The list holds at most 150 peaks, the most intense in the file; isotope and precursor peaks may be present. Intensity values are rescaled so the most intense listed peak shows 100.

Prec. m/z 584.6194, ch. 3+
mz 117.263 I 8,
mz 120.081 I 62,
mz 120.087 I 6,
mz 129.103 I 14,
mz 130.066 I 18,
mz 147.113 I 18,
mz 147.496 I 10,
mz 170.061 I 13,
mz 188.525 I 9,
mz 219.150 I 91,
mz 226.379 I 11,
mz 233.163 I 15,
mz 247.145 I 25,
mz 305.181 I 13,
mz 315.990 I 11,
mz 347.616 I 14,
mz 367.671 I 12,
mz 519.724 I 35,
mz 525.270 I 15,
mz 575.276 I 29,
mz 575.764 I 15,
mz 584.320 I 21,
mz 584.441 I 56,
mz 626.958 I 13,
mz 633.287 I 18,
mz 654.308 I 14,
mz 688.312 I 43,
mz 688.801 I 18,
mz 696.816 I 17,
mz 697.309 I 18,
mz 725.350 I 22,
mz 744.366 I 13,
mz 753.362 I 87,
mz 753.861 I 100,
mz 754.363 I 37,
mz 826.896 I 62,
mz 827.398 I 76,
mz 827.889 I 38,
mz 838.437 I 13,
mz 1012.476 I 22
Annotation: 120.081 F immonium, 129.103 y(1)-H2O+, 147.113 y(1)+, 219.150 a(2)+, 247.145 b(2)+, 305.181 y(3)+, 525.270 y(5)+, 575.276 y(10)++, 654.308 y(6)+, 688.312 y(12)-NH3++, 696.816 y(12)++, 725.350 y(7)+, 744.366 y(13)-H2O++, 753.362 y(13)++, 753.861 y(13)++ M+1, 754.363 y(13)++ M+2, 826.896 y(14)++, 827.398 y(14)++ M+1, 838.437 y(8)+, 1012.476 y(9)+
Assignment: VFLQDHC(+71.04)LAEGYGTK, good, 90%
Elemental formula: C78H118N20O24S | Precursor error: +0.9 ppm | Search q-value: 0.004 | Protein: NF-kappa-B-repressing factor (NKRF, O15226) | Observed mass: 1750.836 Da | Order taken from the database: Q4-D5, G11-Y12, G13-T14

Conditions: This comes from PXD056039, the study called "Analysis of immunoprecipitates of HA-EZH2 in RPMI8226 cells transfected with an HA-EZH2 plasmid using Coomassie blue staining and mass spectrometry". The sample material stems from Homo sapiens. Conditions of this sample: strain: RPMI8226; material: myeloma cell line immunoprecipitate; genotype: transfected with HA-EZH2 plasmid; treatment: anti-HA immunoprecipitation (bait HA-EZH2); extract: anti-HA immunoprecipitate, SDS-PAGE gel band, trypsin digest. Proteins were cut into peptides with trypsin. Instrument = LTQ Orbitrap; fragmentation = HCD.